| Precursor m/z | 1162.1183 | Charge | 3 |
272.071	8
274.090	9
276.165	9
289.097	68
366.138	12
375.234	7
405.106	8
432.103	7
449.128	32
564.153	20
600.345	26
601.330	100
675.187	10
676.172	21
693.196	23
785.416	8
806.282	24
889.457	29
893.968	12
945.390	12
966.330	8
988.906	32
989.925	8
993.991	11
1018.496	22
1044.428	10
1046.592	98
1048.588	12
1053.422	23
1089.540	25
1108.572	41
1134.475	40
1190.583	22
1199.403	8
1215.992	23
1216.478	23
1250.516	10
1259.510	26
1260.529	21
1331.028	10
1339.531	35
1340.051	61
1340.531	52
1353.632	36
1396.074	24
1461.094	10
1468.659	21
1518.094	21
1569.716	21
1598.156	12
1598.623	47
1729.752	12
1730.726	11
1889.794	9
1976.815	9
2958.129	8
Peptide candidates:
* C(+57.02)QC(+57.02)DELC(+57.02)SYYQSC(+57.02)C(+57.02)TDYTAEC(+57.02)KPQ(+0.98)VTR isolated at M+1, probability 0.90
Elemental formula: C139H211N39O54S6
Taxon: Homo sapiens
Fragment ions:
272.071	8 = b2-NH3
274.090	9 = n/a
276.165	9 = y2
289.097	68 = b2
366.138	12 = n/a
375.234	7 = y3
405.106	8 = internal C(+57.02)DE
432.103	7 = b3-NH3
449.128	32 = b3
564.153	20 = b4
600.345	26 = n/a
601.330	100 = y5
675.187	10 = b5-H2O
676.172	21 = b5-NH3
693.196	23 = b5
785.416	8 = n/a
806.282	24 = b6
889.457	29 = y7
893.968	12 = n/a
945.390	12 = y15^2
966.330	8 = n/a
988.906	32 = y16^2
989.925	8 = n/a
993.991	11 = n/a
1018.496	22 = y8
1044.428	10 = y17-NH3^2
1046.592	98 = n/a
1048.588	12 = n/a
1053.422	23 = n/a
1089.540	25 = y9
1108.572	41 = n/a
1134.475	40 = y18^2
1190.583	22 = y10
1199.403	8 = n/a
1215.992	23 = y19^2
1216.478	23 = n/a
1250.516	10 = y20-H2O^2
1259.510	26 = y20^2
1260.529	21 = n/a
1331.028	10 = y21-NH3^2
1339.531	35 = y21^2
1340.051	61 = n/a
1340.531	52 = n/a
1353.632	36 = y11
1396.074	24 = y22^2
1461.094	10 = n/a
1468.659	21 = y12
1518.094	21 = y24^2
1569.716	21 = y13
1598.156	12 = n/a
1598.623	47 = n/a
1729.752	12 = y14
1730.726	11 = n/a
1889.794	9 = y15
1976.815	9 = y16
2958.129	8 = n/a

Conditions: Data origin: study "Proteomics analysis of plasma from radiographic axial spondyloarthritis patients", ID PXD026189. Source species: Homo sapiens. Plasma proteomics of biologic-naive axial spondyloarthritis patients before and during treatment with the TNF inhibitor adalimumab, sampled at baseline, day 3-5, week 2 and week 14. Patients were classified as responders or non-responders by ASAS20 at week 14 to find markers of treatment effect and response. Experimental condition: material: depleted plasma; treatment: adalimumab; clinical group: axial spondyloarthritis, non-responder. The proteins were cleaved with trypsin. MS/MS acquired on Q Exactive HF.